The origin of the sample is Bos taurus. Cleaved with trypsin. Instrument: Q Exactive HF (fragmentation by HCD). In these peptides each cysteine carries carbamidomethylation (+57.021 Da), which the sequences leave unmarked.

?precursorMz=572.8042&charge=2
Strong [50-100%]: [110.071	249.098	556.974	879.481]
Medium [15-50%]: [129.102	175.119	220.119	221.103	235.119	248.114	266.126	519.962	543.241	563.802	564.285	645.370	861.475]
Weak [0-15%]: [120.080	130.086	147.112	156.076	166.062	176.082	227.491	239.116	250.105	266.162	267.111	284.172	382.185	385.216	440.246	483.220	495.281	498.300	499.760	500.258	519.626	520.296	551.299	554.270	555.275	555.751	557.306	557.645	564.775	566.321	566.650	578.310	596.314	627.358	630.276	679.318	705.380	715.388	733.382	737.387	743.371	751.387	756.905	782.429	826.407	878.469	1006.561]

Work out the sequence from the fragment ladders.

Precursor m/z 572.8042 at 2+ works out to 1143.594 Da neutral mass.

Series: y; read from: C-terminus; start: water plus a proton (19.018):
y1 147.112: +128.094 = K
y2 284.172: +137.060 = H
y3 385.216: +101.044 = T
y4 498.300: +113.084 = L/I
y5 645.370: +147.070 = F
y6 782.429: +137.059 = H
y7 879.481: +97.052 = P
What is left from the last y ion to MH+: 265.12 = possibly H + Q

Reading, N- to C-terminus: [265.12 Da]PHFLTHK (unresolved stretches are given as masses). Any L could be I.

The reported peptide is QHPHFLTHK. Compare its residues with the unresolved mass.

The gap of 265.12 is QH, calculated 265.117.
The whole peptide comes to 1143.594 Da, against 1143.594 measured.

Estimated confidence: firm, 99%
Peak annotations:
* 110.071 = imm H
* 120.080 = imm F
* 129.102 = y1-H2O+
* 130.086 = y1-NH3+
* 147.112 = y1+
* 221.103 = int TH-H2O
* 235.119 = int HP
* 239.116 = int TH
* 248.114 = b2-H2O+
* 249.098 = b2-NH3+
* 266.126 = b2+
* 266.162 = y2-H2O+
* 284.172 = y2+
* 382.185 = int PHF
* 385.216 = y3+
* 440.246 = y7++
* 498.300 = y4+
* 499.760 = b8++
* 500.258 = y8-NH3++
* 563.802 = precursor-H2O++
* 564.285 = precursor-NH3++
* 596.314 = int PHFLT
* 627.358 = y5-H2O+
* 630.276 = b5-NH3+
* 645.370 = y5+
* 743.371 = b6-NH3+
* 782.429 = y6+
* 861.475 = y7-H2O+
* 879.481 = y7+